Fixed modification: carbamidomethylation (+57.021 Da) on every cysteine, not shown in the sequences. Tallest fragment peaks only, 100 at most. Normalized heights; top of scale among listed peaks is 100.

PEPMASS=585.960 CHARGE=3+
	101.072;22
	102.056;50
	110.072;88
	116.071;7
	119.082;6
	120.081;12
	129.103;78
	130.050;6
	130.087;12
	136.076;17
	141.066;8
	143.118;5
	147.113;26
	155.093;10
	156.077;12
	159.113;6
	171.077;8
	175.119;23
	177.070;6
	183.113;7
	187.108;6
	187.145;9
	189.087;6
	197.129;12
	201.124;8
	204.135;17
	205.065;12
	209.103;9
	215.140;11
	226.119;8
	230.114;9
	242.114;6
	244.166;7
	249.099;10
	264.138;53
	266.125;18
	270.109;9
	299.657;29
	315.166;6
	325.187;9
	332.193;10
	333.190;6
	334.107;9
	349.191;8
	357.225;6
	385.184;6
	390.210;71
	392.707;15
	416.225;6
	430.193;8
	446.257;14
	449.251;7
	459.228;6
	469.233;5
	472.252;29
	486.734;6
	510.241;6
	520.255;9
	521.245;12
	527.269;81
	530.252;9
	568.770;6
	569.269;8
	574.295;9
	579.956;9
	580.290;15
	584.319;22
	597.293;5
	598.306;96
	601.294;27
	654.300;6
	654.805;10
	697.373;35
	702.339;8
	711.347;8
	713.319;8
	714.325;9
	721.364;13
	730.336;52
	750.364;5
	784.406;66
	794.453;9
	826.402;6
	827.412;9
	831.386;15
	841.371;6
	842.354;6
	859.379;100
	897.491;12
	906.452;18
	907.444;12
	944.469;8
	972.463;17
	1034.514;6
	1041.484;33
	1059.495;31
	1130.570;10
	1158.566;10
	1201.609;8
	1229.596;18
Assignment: none found

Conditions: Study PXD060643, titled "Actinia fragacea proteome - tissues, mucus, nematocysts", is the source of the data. The sample analysed here came from Actinia fragacea. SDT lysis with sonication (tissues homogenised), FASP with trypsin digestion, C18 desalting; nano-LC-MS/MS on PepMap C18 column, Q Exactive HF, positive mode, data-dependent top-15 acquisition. Conditions of this sample: extract: SDT buffer protein extract, trypsin digest. Enzymatic digestion was performed using trypsin. Fragmentation was carried out by HCD, with Q Exactive HF as the instrument.